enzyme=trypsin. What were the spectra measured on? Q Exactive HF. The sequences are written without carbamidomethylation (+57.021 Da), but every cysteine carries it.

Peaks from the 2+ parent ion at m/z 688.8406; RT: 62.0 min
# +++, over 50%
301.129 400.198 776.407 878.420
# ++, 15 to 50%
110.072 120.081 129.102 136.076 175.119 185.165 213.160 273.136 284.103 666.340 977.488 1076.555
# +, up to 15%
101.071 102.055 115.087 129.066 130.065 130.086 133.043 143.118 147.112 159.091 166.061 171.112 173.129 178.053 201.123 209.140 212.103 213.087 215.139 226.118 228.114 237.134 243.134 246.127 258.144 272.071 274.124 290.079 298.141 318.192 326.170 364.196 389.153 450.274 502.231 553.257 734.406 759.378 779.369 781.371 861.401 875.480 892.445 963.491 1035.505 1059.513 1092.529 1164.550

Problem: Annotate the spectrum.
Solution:
301.129	b2
878.420	y7
400.198	b3
1076.555	y9
110.072	H immonium
977.488	y8
666.340	y5
136.076	Y immonium
120.081	F immonium
175.119	y1
273.136	a2
133.043	C(cam) immonium
237.134	int. HV
209.140	int. HV-CO
213.087	int. PD
781.371	y6
326.170	int. PDL
553.257	y4

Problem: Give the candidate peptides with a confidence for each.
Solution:
  YHVVPDLFACR (confidence 99%)

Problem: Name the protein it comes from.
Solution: FAS1 domain-containing protein (DPMN_084567, A0A9D3YET0), residues 564 to 574 (shared; other genes: 1).

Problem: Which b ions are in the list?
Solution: b2 and b3.

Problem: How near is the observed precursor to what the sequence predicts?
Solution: The theoretical value, m/z 688.8426, yields a relative error of -2.9 ppm.

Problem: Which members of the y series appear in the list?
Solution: y1, y4, y5, y6, y7, y8 and y9.